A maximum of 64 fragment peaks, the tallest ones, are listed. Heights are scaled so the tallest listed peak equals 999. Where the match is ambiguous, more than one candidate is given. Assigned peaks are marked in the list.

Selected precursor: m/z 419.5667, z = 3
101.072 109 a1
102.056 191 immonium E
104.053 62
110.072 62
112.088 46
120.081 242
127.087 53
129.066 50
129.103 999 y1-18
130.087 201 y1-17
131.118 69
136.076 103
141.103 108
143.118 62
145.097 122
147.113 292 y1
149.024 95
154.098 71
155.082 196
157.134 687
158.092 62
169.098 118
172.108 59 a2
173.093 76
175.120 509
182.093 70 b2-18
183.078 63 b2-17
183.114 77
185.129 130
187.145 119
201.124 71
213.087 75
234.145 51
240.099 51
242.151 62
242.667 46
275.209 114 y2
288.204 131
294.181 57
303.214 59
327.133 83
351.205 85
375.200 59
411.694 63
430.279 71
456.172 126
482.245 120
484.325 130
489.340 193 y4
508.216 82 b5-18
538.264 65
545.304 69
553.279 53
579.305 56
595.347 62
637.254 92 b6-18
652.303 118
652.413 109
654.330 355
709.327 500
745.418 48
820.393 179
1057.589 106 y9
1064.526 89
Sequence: QAPDNEITIKK (0.90)
Modifications: none; Theoretical neutral mass: 1255.6772 Da; Precursor error: +0.8 ppm; Share of listed intensity explained: 29%; Backbone bonds with an ion: 4 of 10; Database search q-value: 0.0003; Protein: Cell growth-regulating nucleolar protein (LYAR, Q9NX58); Residues: 321-331; Organism: Homo sapiens; Order taken from the database: Q1-A2, P3-I7, T8-I9

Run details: The sample derives from Homo sapiens. Recorded for this sample: strain: HCT116 RAD21-mAID-mClover OsTIR1; material: chromatin-bound protein immunoprecipitate. The proteins underwent trypsin digestion. Acquisition instrument: Q Exactive. The peak lists were processed by MaxQuant, which moves fragments of known charge to their 1+ m/z.